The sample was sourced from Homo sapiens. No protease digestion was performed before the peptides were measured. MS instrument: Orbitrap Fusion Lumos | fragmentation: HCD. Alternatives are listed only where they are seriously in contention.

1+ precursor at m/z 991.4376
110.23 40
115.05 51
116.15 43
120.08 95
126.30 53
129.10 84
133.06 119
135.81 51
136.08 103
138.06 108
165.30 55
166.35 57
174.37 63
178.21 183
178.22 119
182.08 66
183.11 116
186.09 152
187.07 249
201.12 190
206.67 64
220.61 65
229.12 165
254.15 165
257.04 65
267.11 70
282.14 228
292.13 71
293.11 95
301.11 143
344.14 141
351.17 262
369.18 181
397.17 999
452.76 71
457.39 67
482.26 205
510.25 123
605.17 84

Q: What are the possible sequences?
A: (pyro)-QVADIDGQY, probability 0.98

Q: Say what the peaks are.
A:
m/z 136.08: immonium Y
m/z 182.08: y1
m/z 183.11: a2
m/z 254.15: a3
m/z 282.14: b3
m/z 292.13: y2-H2O
m/z 301.11: int(DGQ)
m/z 344.14: int(DID)
m/z 369.18: a4
m/z 397.17: b4
m/z 482.26: a5
m/z 510.25: b5